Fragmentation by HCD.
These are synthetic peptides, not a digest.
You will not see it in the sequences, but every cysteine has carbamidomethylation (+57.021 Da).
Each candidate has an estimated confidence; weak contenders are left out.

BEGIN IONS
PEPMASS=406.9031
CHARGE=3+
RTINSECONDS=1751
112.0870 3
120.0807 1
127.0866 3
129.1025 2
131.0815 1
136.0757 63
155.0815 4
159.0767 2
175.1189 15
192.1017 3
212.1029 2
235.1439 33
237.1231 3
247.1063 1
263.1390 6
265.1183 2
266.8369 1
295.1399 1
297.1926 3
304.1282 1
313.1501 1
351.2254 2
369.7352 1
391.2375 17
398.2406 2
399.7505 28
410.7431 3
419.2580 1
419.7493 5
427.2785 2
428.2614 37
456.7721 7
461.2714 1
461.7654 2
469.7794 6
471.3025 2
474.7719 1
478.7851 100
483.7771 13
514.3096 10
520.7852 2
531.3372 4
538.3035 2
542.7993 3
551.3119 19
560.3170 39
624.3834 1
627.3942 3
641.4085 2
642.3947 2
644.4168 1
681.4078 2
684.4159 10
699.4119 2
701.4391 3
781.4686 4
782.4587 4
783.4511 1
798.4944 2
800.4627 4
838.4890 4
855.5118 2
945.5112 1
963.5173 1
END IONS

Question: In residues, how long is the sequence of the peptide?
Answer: 11 residues in total.

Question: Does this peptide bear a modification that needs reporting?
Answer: No, there is none to report.

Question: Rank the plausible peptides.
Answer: VYTGPGLSLRR
How sure: 99%
Other candidates: -

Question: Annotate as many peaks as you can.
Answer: 175.1189 -> y1, 531.3372 -> y4, 644.4168 -> y5, 701.4391 -> y6, 351.2254 -> y6 2+, 798.4944 -> y7, 399.7505 -> y7 2+, 855.5118 -> y8, 428.2614 -> y8 2+, 478.7851 -> y9 2+, 560.3170 -> y10 2+, 263.1390 -> b2, 427.2785 -> y3-NH3, 514.3096 -> y4-NH3, 627.3942 -> y5-NH3, 684.4159 -> y6-NH3, 781.4686 -> y7-NH3, 391.2375 -> y7-NH3 2+, 838.4890 -> y8-NH3, 419.2580 -> y8-H2O 2+, 419.7493 -> y8-NH3 2+, 469.7794 -> y9-H2O 2+, 551.3119 -> y10-H2O 2+, 235.1439 -> a2, 127.0866 -> int(GP-CO), 131.0815 -> int(TG-CO), 155.0815 -> int(GP), 159.0767 -> int(TG), 212.1029 -> int(GPG), 237.1231 -> int(YT-CO), 247.1063 -> int(YT-H2O), 265.1183 -> int(YT), 313.1501 -> int(TGPG), 624.3834 -> int(PGLSLR), 112.0870 -> imm R-NH3, 136.0757 -> imm Y